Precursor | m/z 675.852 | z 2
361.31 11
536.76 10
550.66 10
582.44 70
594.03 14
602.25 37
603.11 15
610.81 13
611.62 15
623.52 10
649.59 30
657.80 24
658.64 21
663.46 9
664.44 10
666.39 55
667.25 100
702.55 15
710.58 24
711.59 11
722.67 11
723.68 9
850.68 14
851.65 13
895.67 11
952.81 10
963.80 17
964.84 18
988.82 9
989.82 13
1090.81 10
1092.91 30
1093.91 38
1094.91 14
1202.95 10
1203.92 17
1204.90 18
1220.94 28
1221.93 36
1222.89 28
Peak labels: y5 = 649.59, y7 +MD = 895.67, b6 = 702.55, b10 = 1204.90, y9-NH3 = 1090.81, precursor-H2O²⁺ = 667.25
Candidate: KDLVMDPEYLK, very likely, 85%
Modifications: none; Matched intensity: 21%; Residues the ladder does not order: K1-V4, M5-D6, P7-L10

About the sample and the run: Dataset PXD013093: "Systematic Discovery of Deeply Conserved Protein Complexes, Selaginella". The material is from Selaginella moellendorffii. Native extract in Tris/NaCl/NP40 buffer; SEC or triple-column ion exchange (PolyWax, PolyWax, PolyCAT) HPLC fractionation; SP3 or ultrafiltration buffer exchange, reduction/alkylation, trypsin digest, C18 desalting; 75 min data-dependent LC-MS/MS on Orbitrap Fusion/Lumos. Recorded for this sample: run type: fraction series; material: green tissue; extract: native protein extract, size exclusion chromatography; fraction: SEC fraction 23. Enzyme used for proteolysis: trypsin. The data come from Orbitrap Fusion Lumos. MS2 resolution: low (0.5 m/z tolerance).